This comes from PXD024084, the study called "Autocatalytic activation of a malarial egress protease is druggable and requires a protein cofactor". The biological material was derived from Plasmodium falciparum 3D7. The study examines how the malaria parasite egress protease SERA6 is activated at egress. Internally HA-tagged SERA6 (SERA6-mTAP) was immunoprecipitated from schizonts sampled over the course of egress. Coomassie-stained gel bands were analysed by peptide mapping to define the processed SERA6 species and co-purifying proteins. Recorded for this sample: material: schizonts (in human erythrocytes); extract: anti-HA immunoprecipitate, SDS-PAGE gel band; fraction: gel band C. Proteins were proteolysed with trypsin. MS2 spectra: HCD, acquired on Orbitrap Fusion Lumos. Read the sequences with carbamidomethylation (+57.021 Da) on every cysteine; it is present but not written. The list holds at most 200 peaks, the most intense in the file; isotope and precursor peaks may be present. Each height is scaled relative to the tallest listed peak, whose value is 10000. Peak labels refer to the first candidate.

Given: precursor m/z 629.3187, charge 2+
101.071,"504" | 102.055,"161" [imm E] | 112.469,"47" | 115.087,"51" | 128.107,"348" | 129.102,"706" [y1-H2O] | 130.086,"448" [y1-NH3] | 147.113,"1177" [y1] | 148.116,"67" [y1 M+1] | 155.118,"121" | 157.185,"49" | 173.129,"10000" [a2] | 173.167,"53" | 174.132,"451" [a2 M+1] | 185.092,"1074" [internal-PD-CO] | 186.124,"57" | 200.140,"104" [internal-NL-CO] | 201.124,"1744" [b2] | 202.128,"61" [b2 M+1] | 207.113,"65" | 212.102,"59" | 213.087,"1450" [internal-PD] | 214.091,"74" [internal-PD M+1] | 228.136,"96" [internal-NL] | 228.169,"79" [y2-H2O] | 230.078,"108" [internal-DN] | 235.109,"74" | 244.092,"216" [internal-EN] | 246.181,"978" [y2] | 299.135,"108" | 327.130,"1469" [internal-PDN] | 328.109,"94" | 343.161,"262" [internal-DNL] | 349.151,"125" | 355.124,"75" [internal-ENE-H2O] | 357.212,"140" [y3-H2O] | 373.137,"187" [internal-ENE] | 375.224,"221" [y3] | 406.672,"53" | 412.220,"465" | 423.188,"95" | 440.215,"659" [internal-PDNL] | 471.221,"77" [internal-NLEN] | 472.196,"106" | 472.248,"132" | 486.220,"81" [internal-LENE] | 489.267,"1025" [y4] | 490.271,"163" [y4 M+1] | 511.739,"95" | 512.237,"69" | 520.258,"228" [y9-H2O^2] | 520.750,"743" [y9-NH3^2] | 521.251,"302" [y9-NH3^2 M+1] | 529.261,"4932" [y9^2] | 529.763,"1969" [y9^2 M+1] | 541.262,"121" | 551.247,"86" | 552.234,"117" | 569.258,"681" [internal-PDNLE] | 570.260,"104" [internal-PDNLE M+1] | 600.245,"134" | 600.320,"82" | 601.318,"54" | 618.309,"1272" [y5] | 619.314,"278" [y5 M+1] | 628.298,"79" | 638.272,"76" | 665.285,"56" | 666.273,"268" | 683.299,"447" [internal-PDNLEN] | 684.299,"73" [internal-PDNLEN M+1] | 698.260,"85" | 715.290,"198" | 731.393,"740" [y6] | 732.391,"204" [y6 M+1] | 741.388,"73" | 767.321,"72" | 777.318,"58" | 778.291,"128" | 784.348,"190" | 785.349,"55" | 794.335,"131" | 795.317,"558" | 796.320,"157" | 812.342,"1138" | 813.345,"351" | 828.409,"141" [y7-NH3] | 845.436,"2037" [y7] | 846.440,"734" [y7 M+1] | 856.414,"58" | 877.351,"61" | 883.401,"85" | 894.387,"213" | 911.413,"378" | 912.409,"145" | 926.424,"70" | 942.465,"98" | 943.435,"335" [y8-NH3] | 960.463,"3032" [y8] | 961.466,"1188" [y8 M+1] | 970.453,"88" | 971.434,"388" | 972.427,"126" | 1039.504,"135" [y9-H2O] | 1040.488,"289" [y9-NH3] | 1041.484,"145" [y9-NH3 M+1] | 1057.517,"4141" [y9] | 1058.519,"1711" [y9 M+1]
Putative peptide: TVPDNLENEVK, 0.99
PTMs: none | Chemical formula: C53H88N14O21 | Calculated mass: 1256.6248 Da | Intensity explained: 85% | From protein: Serine-repeat antigen protein 6 (SERA6, Q9TY96) | Protein positions: 81-91 | Species: Plasmodium falciparum | Observed mass: 1256.623 Da | Specificity: one end was not made by the enzyme